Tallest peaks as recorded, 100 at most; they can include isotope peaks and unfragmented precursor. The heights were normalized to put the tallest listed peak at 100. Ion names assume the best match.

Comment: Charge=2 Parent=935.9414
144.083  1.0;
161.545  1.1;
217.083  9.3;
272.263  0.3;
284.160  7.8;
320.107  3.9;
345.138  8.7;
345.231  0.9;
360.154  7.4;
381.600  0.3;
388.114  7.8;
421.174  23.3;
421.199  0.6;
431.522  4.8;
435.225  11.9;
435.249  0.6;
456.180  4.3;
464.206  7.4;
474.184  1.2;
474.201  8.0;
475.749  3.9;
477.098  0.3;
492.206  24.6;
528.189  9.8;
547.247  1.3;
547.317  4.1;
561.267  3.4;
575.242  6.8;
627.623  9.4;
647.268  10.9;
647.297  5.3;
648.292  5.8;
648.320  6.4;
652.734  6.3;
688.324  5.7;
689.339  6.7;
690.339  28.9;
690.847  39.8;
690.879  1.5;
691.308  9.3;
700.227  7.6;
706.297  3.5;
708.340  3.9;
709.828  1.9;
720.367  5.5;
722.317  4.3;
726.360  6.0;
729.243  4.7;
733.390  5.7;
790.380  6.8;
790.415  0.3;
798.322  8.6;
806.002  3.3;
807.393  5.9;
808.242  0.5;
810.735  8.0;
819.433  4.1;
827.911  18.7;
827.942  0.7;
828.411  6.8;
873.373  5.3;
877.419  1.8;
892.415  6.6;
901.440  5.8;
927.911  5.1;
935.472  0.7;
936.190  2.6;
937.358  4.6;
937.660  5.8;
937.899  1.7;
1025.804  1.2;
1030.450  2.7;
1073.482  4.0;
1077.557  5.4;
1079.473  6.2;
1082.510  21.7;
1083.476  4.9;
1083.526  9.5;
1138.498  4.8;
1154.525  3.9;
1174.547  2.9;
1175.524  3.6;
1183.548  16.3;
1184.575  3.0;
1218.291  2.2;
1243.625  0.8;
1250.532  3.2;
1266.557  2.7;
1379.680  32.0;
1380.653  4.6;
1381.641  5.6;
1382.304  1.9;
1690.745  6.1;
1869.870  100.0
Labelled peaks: 733.39 is y7+; 1082.51 is y10+ +FSD; 1183.55 is y11+ +T; 1379.68 is y13+ +PV; 690.34 is y13++; 827.91 is y16++ +FGA; 892.42 is y17++ +E; 217.08 is b2+ +SE; 421.17 is b4+ +FG; 492.21 is b5+ +A; 688.32 is b7+ +PV; 1138.50 is b11+; 1266.56 is b12+ +Q; 474.20 is b5-H2O+; 435.23 is internal-VTFS; 647.30 is internal-PVTFSD; 690.85 is y13++ 13C; 828.41 is y16++ 13C
Ranking:
  SEFGAPVTFSDQNASSVK [very likely]
Mods: none | Formula: C81H123N21O30 | Calculated monoisotopic mass: 1869.8745 Da | Matched intensity: 39% | Bonds covered: 8 of 17 | Protein match: Dynein axonemal intermediate chain 3 (Dnai3, B2RY71) | Taxon: Mus musculus | Measured neutral mass: 1869.868 Da | Order not shown by the fragments: F3-G4, P6-V7, F9-D11, N13-K18

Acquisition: Sample: Mus musculus. Proteins were subjected to digestion with trypsin.